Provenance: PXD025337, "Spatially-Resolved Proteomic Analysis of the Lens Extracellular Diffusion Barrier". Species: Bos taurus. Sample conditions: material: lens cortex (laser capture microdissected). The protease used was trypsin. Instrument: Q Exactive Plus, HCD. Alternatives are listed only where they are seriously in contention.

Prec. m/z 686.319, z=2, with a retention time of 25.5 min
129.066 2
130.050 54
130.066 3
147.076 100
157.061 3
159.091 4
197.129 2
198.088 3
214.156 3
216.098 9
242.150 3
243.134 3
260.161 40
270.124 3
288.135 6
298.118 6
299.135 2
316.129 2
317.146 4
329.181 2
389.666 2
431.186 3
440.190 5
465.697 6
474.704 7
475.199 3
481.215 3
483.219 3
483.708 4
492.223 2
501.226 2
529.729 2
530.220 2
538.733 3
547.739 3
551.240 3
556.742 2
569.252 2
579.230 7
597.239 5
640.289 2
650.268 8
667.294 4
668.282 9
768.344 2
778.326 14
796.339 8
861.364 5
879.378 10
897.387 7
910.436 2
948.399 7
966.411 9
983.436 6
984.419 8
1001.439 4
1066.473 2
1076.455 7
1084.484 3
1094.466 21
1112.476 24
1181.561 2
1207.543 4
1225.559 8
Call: EWGSHAQTSQIQ (confident)
PTMs: none
Elemental formula: C58H86N18O21
Monoisotopic mass: 1370.6215 Da
Explained intensity: 81%
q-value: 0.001
Neutral mass: 1370.623 Da
Peaks accounted for: y1 at 147.076, y1-NH3 at 130.050, y2 at 260.161, b10 at 1112.476, b10-H2O at 1094.466, b7-H2O at 778.326, b8-H2O at 879.378, b9-H2O at 966.411, b6 at 668.282, int SQ at 216.098, b7 at 796.339, b9 at 984.419, b6-H2O at 650.268, b11 at 1225.559, b5-H2O at 579.230, b8 at 897.387, b2-H2O at 298.118, a2 at 288.135, b8-H2O++ at 440.190, b5 at 597.239, int QTS at 317.146, imm(W) at 159.091, b9-H2O++ at 483.708, b11-H2O at 1207.543, y2-NH3 at 243.134, a10 at 1084.484, int SQ-H2O at 198.088, b10-H2O++ at 547.739, y2-H2O at 242.150, b7-H2O++ at 389.666, a6 at 640.289, a7 at 768.344, int QTS-H2O at 299.135, b2 at 316.129, b10++ at 556.742, y1-H2O at 129.066, int SQI at 329.181